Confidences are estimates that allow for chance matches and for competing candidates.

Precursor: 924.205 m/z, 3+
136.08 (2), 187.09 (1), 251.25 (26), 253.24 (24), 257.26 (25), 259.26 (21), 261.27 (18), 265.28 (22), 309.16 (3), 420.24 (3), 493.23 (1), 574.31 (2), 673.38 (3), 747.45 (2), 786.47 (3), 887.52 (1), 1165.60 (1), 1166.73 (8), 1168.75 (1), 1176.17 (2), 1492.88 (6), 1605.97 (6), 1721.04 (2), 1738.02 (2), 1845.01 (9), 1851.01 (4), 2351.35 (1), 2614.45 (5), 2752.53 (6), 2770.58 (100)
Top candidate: (+304.21)-DPGVITYDLPTQPGEK(+304.21)K(+304.21)
ID confidence: 90%
Mods: a TMTpro tag on the N-terminus, a TMTpro tag on K16 and a TMTpro tag on K17
Share of listed intensity explained: 45%
Order taken from the database: P2-G3, P10-Q12, P13-K17
Ions assigned:
136.08 2 imm Y
187.09 1 ?
251.25 26 ?
253.24 24 ?
257.26 25 ?
259.26 21 ?
261.27 18 ?
265.28 22 ?
309.16 3 ?
420.24 3 b1
493.23 1 ?
574.31 2 b3
673.38 3 b4
747.45 2 ?
786.47 3 b5
887.52 1 b6
1165.60 1 b8
1166.73 8 y5
1168.75 1 ?
1176.17 2 y16++
1492.88 6 y8
1605.97 6 y9
1721.04 2 y10
1738.02 2 ?
1845.01 9 ?
1851.01 4 ?
2351.35 1 y16
2614.45 5 ?
2752.53 6 ?
2770.58 100 p

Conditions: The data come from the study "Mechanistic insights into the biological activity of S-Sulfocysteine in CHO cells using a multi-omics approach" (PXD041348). Biological source: Cricetulus griseus. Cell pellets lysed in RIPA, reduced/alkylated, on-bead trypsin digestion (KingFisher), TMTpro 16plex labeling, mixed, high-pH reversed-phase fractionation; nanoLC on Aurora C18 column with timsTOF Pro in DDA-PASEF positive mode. The sample: run type: fraction series; strain: CHO-K1 GS; material: cells; extract: tryptic peptides, high pH reversed-phase fraction; fraction: fraction 3. Protease used: trypsin. The experiment used timsTOF Pro as its mass spectrometer.